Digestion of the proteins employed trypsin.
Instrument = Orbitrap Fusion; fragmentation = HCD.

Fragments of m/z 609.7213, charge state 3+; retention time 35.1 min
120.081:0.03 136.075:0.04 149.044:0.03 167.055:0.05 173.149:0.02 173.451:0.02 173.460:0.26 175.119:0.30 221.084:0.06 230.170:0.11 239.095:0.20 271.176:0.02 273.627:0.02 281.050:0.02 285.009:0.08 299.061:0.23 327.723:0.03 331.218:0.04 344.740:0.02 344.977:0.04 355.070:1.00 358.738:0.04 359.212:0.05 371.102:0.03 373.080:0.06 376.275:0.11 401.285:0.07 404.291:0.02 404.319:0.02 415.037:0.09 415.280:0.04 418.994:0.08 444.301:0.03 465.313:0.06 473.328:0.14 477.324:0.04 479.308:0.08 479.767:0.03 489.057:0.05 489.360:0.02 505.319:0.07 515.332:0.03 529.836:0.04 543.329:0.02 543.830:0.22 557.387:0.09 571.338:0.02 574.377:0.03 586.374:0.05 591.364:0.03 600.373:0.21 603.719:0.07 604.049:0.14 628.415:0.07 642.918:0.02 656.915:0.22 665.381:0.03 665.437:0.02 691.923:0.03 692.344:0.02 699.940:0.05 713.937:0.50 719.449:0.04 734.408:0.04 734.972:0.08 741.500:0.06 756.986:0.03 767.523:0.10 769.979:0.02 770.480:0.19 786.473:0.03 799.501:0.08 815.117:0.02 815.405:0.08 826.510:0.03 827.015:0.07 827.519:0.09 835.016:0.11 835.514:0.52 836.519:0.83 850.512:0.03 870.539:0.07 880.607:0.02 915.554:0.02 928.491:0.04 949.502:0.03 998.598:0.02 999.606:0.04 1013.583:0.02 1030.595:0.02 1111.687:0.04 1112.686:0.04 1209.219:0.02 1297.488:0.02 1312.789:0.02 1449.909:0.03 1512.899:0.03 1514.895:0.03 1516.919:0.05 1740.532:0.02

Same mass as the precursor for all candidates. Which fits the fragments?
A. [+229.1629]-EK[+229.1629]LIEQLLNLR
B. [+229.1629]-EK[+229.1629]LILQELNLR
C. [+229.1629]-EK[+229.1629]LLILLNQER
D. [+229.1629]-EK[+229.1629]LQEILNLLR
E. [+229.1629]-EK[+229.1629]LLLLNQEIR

Selected: D, [+229.1629]-EK[+229.1629]LQEILNLLR. For the b and y ions, the match counts are 13 for A, 11 for B, 8 for C, 19 for D and 9 for E.

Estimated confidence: firm, 99%
Matched peaks: b8++ 713.937; y1+ 175.119; b5++ 543.830; b7++ 656.915; b6++ 600.373; b9++ 770.480; parent-NH3+++ 604.049; whole tag 230.170; b10++ isotope 827.519; b4++ 479.308; y10++ 734.972; y5+ 628.415; parent-H2O+++ 603.719; y7+ 870.539; b10++ 827.015; y3+ 401.285; y6+ 741.500; b1+ 359.212; a1+ 331.218; y9+ isotope 1112.686; y9+ 1111.687; b3++ 415.280; b2++ 358.738; y4+ 515.332; b6-H2O++ 591.364; y2-NH3+ 271.176; y8+ 998.598